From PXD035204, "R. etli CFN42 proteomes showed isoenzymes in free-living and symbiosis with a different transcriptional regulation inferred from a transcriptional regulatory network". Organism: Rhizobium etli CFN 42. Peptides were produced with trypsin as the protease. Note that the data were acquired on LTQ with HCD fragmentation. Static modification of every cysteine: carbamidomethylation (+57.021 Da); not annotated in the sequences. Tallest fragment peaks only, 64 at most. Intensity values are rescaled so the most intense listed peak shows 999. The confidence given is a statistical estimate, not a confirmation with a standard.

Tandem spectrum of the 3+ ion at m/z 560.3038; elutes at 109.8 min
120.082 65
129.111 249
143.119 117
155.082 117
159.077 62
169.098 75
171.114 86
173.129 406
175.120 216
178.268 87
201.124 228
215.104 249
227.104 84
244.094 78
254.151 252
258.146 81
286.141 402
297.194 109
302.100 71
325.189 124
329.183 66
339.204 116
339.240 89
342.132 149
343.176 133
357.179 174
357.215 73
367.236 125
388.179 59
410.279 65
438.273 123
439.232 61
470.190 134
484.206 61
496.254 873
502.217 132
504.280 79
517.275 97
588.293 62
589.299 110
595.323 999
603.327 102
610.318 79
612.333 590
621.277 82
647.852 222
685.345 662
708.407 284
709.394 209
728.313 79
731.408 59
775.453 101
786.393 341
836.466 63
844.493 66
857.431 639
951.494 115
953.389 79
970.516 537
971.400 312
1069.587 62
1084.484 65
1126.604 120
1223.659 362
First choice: VN[+0.9840]AVAPGVIATPFHER
Confidence: firm, 98%
Elemental formula: C76H119N21O22
Intensity explained: 53%
Protein match: Probable dehydrogenase/reductase protein (RHE_PE00207, Q2K0J6)
Protein positions: 194-209
Precursor neutral mass: 1677.890 Da
Residues whose order the peaks leave open: V1-N2, F13-E15
Peak labels:
120.082	imm(F)
143.119	internal-AV-28
155.082	internal-PG
169.098	internal-AP
171.114	internal-AV
175.120	y1
215.104	b2
254.151	internal-PGV
258.146	a3
286.141	b3
325.189	internal-VAPG
339.204	internal-AVAP
343.176	y5^2
357.179	internal-N[+0.9840]AVA
367.236	internal-PGVI
438.273	internal-PGVIA
588.293	y4
603.327	y11-18^2
610.318	b7
612.333	y11^2
647.852	y12^2
685.345	y5
709.394	b8
786.393	y6
857.431	y7
970.516	y8
1069.587	y9
1126.604	y10
1223.659	y11